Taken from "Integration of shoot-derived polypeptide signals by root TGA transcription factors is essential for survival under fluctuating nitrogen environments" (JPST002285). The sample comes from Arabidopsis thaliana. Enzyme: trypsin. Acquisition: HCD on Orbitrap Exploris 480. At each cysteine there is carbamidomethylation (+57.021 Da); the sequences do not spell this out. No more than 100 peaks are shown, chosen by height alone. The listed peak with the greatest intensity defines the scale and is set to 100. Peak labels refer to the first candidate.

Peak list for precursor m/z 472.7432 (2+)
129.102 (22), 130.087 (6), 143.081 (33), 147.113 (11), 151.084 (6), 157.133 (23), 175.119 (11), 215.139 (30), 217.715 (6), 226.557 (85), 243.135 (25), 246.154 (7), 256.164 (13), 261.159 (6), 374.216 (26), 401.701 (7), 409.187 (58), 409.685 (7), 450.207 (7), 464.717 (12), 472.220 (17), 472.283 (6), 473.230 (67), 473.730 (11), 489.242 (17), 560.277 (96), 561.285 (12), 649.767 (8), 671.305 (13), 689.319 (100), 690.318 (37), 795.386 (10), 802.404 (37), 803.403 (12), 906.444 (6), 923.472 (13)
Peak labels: 689.319 -> y6; 560.277 -> y5; 690.318 -> y6 M+1; 802.404 -> y7; 143.081 -> b2; 215.139 -> int(LE-28); 374.216 -> y3; 243.135 -> int(LE); 489.242 -> y4; 256.164 -> b3; 671.305 -> y6-18; 561.285 -> y5 M+1; 803.403 -> y7 M+1; 175.119 -> y1; 401.701 -> y7^2+; 246.154 -> y2
Putative IDs:
* AALEADQAR 99%
Modified residues: none
Theoretical neutral mass: 943.4723 Da
Mass error: -0.5 ppm
Explained intensity: 55%
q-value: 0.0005
Residues whose order the peaks leave open: none